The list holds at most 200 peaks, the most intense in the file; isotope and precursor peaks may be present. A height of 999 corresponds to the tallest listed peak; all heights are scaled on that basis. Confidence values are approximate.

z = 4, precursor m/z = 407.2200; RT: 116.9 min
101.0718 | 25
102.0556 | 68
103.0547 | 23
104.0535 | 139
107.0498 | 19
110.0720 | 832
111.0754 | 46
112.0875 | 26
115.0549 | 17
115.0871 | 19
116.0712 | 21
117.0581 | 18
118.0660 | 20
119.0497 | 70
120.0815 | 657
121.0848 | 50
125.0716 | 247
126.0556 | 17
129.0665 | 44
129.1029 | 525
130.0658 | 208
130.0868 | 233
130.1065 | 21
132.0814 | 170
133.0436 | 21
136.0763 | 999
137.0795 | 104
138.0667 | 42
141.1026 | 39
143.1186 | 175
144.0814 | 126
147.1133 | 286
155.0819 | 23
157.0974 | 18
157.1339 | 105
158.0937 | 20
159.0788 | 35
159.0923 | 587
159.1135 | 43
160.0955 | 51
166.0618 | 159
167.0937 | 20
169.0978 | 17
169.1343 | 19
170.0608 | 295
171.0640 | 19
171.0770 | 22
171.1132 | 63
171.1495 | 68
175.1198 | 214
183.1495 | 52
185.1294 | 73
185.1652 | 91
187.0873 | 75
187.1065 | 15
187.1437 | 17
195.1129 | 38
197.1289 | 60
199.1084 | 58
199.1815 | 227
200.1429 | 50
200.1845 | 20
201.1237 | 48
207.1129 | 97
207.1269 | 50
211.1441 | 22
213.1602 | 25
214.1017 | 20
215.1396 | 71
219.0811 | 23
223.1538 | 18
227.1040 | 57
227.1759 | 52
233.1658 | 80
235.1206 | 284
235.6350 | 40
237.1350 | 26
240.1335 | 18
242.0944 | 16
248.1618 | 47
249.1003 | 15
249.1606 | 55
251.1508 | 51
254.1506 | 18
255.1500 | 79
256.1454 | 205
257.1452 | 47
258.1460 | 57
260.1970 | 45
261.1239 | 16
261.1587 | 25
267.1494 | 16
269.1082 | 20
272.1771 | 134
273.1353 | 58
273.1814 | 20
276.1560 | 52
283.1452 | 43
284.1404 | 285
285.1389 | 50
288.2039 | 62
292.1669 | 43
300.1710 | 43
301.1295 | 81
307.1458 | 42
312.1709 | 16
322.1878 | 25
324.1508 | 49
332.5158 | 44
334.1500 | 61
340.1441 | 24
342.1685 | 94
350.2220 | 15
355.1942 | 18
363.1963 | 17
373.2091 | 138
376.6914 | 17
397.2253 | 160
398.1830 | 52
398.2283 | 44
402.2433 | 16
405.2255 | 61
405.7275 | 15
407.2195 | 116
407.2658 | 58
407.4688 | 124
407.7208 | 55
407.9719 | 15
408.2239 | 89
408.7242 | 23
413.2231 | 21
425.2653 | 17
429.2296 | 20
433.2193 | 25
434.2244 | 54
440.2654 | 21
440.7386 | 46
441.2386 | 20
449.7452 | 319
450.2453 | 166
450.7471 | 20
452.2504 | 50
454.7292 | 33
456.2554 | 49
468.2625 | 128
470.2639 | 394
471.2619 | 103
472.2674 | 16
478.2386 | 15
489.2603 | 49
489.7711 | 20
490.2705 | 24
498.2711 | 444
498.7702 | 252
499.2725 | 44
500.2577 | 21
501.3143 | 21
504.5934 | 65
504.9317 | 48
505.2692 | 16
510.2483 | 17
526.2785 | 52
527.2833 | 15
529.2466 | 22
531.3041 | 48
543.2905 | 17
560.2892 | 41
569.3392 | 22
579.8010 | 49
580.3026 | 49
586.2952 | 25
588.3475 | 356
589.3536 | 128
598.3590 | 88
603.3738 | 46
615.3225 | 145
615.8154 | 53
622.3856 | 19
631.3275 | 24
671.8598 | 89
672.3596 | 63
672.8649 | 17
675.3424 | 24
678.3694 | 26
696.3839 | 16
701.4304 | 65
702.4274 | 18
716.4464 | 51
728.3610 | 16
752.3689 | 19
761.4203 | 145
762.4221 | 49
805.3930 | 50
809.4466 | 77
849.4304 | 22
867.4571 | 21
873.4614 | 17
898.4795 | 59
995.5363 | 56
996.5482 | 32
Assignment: PWLAYPHYKPPEK (0.99)
PTMs: none
Calculated monoisotopic mass: 1624.8402 Da
Precursor error: +6.6 ppm
From protein: Prenylcysteine oxidase 1 (PCYOX1, Q9UHG3)
Protein positions: 432-444
Taxon: Homo sapiens
Order not shown by the fragments: P1-W2
What each peak is: y1 +K 147.1133, y2 +E 276.1560, y3 +P 373.2091, y3^2 187.1065, y4 +P 470.2639, y4^2 235.6350, y5 +K 598.3590, y6 +Y 761.4203, y7 +H 898.4795, y7^2 449.7452, y8 +P 995.5363, y8^2 498.2711, y8^3 332.5158, y9^2 +Y 579.8010, y10^2 +A 615.3225, y11^2 +L 671.8598, b2 +PW 284.1404, b3 +L 397.2253, b4 +A 468.2625, b5 +Y 631.3275, b7^2 +PH 433.2193, y1-18 129.1029, y1-17 130.0868, y2-18 258.1460, y3-18 355.1942, y4-18 452.2504, y7-18^2 440.7386, y8-18^2 489.2603, a2 256.1454, a4 440.2654, parent^4 407.2195, int LA-28 157.1339, int LA 185.1294, int PP 195.1129, int PE-28 199.1084, int PH-28 207.1269, int PE 227.1040, int PH 235.1206, int YP 261.1239, int WL-28 272.1771, int HY-28 273.1353, int YK 292.1669, int WL 300.1710, int HY 301.1295, int YPH 398.1830, int PHYK 526.2785, imm(E) 102.0556, imm(H) 110.0720, imm(Y) 136.0763, imm(W) 159.0923, imm(H) M+1 111.0754, y1-18 M+1 130.1065, imm(Y) M+1 137.0795, imm(W) M+1 160.0955, int WL-28 M+1 273.1814, b3 M+1 398.2283, parent^4 M+1 407.4688, parent^4 M+2 407.7208, parent^4 M+3 407.9719, y7-18^2 M+1 441.2386, y7^2 M+1 450.2453, y7^2 M+2 450.7471, y8^2 M+1 498.7702, y8^2 M+2 499.2725, int PHYK M+1 527.2833, y9^2 M+1 580.3026, y11^2 M+1 672.3596, y11^2 M+2 672.8649, y6 M+1 762.4221, y8 M+1 996.5482

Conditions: The origin of the sample is Homo sapiens. The sample: material: cells; extract: HLA class I bound peptides (immunoprecipitation); fraction: SCX fraction 3. The technique used to fragment the peptides was HCD.